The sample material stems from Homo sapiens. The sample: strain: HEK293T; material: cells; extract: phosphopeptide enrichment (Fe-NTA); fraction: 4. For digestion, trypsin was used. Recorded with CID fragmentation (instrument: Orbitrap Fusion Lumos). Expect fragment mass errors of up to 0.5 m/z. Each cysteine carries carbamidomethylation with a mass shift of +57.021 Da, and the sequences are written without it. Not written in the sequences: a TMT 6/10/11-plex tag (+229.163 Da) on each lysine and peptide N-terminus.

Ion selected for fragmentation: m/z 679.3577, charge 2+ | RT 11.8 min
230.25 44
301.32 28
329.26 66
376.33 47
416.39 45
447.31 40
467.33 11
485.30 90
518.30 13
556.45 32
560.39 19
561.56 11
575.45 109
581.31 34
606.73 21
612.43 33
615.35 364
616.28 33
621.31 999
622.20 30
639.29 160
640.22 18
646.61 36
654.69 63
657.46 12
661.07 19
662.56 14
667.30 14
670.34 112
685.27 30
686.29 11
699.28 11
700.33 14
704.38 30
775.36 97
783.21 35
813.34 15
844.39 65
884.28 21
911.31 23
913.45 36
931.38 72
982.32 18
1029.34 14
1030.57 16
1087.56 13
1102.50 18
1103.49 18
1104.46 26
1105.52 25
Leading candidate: VSS[Phospho]AEGAAK
Certainty: strong
Runners-up: none in contention
Modified residues: phosphorylation on S3 | Calculated mass: 1356.7056 Da | Precursor error: -3.5 ppm | Intensity explained: 29% | Backbone bonds with an ion: 7 of 8 | Protein: Non-histone chromosomal protein HMG-14 (HMGN1, P05114) | Taxon: Homo sapiens | Precursor neutral mass: 1356.701 Da
Labelled peaks:
  376.33 y1
  447.31 y2
  575.45 y4
  704.38 y5
  775.36 y6
  329.26 b1
  416.39 b2
  783.21 b5
  911.31 b7
  844.39 y7-H3PO4
  931.38 y8-H3PO4
  485.30 b3-H3PO4
  556.45 b4-H3PO4
  685.27 b5-H3PO4
  301.32 a1
  670.34 p-H2O^2+